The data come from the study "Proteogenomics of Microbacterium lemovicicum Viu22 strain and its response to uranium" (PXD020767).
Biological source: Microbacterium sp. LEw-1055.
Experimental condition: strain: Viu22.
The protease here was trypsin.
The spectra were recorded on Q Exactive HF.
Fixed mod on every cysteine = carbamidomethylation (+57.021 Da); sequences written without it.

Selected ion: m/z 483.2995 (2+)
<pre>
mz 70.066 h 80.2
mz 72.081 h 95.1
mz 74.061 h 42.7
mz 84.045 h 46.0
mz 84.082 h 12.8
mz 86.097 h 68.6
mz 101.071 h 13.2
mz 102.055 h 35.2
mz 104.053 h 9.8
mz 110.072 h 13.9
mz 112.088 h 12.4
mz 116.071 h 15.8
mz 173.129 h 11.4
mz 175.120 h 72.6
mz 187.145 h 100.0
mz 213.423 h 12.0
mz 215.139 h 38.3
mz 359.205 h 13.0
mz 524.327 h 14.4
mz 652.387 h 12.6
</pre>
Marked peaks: 175.120 (y1 +R) | 524.327 (y4 +HVI) | 652.387 (y5 +Q) | 215.139 (b2 +TL) | 74.061 (a1) | 187.145 (a2) | 72.081 (immonium V) | 84.045 (immonium Q-NH3) | 86.097 (immonium L/I) | 101.071 (immonium Q) | 110.072 (immonium H) | 112.088 (immonium R-NH3)
Proposed sequence: TLVQHVIR (almost certain, 99%)
Mods: none | Theoretical neutral mass: 964.5818 Da | Mass error: +2.7 ppm | Matched intensity: 74% | Residues the ladder does not order: T1-L2, H5-I7